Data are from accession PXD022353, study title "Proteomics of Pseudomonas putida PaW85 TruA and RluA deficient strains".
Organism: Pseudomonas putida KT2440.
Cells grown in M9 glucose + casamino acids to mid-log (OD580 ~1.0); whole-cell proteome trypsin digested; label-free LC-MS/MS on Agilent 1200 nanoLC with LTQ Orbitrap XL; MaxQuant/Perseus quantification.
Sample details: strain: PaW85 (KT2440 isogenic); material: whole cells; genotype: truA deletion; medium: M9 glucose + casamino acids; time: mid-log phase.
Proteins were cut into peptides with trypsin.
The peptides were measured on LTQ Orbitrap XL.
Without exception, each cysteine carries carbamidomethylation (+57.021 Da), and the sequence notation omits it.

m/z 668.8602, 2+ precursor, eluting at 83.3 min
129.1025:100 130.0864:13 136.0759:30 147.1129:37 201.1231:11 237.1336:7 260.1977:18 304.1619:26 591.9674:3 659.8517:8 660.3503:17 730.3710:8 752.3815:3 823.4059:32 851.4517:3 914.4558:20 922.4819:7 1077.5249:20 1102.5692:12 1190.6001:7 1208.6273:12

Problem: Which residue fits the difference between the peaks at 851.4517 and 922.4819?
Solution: The gap comes to 71.0302. The residue that fits is alanine (A), residue mass 71.0371.

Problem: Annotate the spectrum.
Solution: 129.10: y1-H2O; 130.09: y1-NH3; 136.08: imm. Y; 147.11: y1; 260.20: y2; 659.85: precursor-H2O²⁺; 660.35: precursor-NH3²⁺; 752.38: y6; 851.45: y7; 914.46: b9; 922.48: y8; 1077.52: b10; 1190.60: b11; 1208.63: y11

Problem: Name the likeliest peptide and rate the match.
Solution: KGTQAVAEEYLK - 99%

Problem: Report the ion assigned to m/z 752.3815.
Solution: The peak at m/z 752.3815 belongs to y6, i.e. the last 6 residues (AEEYLK), charge 1+.

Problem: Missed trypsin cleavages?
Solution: n = 1; after K1.

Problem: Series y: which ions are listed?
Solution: y1, y2, y6, y7, y8 and y11.

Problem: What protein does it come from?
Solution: Sulfate ABC transporter (sbp-I, Q88EZ5), residues 254 to 265.